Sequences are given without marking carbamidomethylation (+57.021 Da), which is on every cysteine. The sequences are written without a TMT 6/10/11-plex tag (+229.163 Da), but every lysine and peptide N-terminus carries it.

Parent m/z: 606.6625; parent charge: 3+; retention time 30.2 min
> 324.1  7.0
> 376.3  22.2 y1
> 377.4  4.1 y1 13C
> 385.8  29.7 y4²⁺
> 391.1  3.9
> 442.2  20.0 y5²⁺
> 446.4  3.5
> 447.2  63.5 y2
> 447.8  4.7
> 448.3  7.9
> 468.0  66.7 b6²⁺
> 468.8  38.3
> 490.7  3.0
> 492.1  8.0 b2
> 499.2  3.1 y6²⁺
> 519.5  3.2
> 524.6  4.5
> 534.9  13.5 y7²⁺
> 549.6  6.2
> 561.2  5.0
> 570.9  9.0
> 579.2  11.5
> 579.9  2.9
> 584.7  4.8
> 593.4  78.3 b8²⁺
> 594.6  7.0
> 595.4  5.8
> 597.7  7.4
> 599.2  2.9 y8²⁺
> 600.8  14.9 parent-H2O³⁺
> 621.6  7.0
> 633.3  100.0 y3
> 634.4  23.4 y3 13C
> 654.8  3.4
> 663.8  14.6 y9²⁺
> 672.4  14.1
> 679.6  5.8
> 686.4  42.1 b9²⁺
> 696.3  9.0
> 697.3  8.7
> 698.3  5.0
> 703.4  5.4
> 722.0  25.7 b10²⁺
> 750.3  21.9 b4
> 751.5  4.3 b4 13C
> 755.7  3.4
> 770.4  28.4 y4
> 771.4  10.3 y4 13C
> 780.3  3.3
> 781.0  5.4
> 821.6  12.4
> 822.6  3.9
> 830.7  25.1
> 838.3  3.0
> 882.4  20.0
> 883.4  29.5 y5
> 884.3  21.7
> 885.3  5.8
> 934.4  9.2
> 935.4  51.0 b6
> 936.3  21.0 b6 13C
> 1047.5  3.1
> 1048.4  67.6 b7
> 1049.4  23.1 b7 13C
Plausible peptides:
1) FDEEANIHWAK, near certain
Modifications: only the fixed ones
Formula: C78[13C]8H126N18[15N]2O23
Error: +7.9 ppm
Explained intensity: 72%
Measured neutral mass: 1816.966 Da
Order taken from the database: F1-D2

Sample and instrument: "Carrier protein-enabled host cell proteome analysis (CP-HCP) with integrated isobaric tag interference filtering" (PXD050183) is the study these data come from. The sample was taken from Escherichia coli. Conditions of this sample: strain: DH5-alpha; material: cell lysate digest; medium: LB broth. Cleavage enzyme: trypsin. The peptide ions were fragmented by CID; the mass spectrometer was Orbitrap Fusion. MS2 resolution: low (0.5 m/z tolerance).